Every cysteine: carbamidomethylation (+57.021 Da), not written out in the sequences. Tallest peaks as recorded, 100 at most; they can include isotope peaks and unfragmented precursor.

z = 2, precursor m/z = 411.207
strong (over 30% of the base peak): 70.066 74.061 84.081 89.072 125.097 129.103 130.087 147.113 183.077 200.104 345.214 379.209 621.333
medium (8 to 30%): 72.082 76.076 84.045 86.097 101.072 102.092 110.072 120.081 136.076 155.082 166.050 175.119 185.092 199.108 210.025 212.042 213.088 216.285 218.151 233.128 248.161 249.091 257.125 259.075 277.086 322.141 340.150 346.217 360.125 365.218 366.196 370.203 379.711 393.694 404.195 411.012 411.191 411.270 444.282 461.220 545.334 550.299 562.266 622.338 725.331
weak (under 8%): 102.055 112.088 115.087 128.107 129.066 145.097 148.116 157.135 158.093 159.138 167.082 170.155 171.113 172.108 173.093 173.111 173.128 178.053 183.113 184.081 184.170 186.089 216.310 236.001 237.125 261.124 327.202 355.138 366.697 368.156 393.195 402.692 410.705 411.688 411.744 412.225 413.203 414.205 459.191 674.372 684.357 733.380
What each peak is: y1 at 147.113; y2 at 248.161; y3 at 345.214; y4 at 444.282; y5 at 545.334; y6 at 674.372; b2 at 277.086; y1-H2O at 129.103; y1-NH3 at 130.087; y3-H2O at 327.202; b2-CH4SO at 213.088; b2-H2O at 259.075; b3-H2O at 360.125; b4-CH4SO at 413.203; b4-H2O at 459.191; a2 at 249.091; precursor-CH4SO^2+ at 379.209; precursor-NH3^2+ at 402.692; imm P at 70.066; imm V at 72.082; imm T at 74.061; imm E-H2O at 84.045; imm K-NH3 at 84.081; imm E at 102.055; y1 M+1 at 148.116; y3 M+1 at 346.217; precursor-CH4SO^2+ M+1 at 379.711
Possible peptides:
- M[Oxidation]ETVPTK, 99%
Modifications: oxidation on M1
Calculated monoisotopic mass: 820.4001 Da
Taxon: Ectocarpus siliculosus
Order taken from the database: none

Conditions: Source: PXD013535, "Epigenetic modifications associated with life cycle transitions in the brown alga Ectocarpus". This one is from Ectocarpus siliculosus. Sample conditions: strain: Ec32; material: histones from isolated nuclei; extract: acid-extracted histones, SDS-PAGE gel band, protease digest. Proteolytic enzyme: trypsin. Instrument: Q Exactive HF-X (fragmentation by HCD).